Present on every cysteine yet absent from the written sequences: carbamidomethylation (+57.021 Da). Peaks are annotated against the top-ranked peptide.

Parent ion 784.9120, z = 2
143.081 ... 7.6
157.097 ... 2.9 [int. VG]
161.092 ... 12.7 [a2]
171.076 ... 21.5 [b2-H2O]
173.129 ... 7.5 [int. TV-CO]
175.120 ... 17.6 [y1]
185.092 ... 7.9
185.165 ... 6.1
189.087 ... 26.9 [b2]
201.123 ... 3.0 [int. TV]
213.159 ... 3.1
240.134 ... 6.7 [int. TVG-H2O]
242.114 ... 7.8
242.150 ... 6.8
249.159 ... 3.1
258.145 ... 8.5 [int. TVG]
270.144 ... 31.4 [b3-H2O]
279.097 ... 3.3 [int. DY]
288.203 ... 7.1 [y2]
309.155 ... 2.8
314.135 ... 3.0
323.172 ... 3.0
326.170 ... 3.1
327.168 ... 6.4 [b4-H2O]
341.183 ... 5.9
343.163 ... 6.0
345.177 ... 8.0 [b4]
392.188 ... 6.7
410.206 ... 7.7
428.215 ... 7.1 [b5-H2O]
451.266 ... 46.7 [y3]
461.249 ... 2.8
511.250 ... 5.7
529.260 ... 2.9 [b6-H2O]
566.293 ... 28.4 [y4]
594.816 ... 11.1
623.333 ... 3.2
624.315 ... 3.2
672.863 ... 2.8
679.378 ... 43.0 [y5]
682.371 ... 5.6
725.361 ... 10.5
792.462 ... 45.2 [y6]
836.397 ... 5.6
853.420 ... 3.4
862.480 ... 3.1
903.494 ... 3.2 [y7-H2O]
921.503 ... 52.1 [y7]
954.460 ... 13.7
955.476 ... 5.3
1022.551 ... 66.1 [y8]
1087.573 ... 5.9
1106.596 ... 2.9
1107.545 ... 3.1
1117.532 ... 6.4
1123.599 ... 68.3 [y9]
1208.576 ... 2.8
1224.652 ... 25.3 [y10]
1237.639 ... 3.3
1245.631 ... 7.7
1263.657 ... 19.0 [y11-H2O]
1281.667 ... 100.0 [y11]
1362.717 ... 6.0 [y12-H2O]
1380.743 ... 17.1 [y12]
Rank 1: STVGTTTEIIDYLR
Est. probability: 99%
Modifications: none; Chemical formula: C68H113N17O25; Calculated monoisotopic mass: 1567.8094 Da; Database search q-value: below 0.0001; Observed mass: 1567.809 Da; Residues the ladder does not order: S1-T2

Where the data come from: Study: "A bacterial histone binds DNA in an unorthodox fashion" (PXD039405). Sample details: organism: Bdellovibrio bacteriovorus; material: cells; extract: whole cell extract; method: Q Exactive, HCD, 120 min gradient. Digested with trypsin. Fragmentation | HCD.